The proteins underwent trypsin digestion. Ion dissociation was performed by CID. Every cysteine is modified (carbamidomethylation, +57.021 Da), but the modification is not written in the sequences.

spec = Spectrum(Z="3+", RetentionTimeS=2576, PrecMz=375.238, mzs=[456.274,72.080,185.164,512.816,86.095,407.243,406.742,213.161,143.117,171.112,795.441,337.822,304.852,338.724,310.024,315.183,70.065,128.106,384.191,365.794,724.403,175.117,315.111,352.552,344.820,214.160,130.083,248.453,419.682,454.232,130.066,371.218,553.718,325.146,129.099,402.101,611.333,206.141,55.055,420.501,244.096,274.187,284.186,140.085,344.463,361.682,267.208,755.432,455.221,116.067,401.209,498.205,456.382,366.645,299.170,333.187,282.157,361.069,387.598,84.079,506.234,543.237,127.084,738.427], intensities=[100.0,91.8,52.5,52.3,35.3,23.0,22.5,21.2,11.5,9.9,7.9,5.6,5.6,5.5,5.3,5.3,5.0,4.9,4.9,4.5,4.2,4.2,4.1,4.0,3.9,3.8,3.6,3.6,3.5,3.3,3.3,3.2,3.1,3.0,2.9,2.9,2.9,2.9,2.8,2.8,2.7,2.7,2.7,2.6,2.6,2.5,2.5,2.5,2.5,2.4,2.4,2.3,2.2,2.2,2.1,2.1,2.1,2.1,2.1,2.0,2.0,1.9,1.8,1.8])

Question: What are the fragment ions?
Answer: 175.117 -> y(1), 401.209 -> y(3), 371.218 -> y(6)++, 406.742 -> y(7)++, 456.274 -> y(8)++, 512.816 -> y(9)++, 213.161 -> b(2), 384.191 -> y(3)-NH3, 611.333 -> y(5)-NH3, 724.403 -> y(6)-NH3, 795.441 -> y(7)-NH3, 185.164 -> a(2), 143.117 -> int(VA-CO), 171.112 -> int(VA), 70.065 -> immonium P, 72.080 -> immonium V, 86.095 -> immonium L/I, 407.243 -> y(7)++ M+1

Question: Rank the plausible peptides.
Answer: VLVALARPER, probability 0.99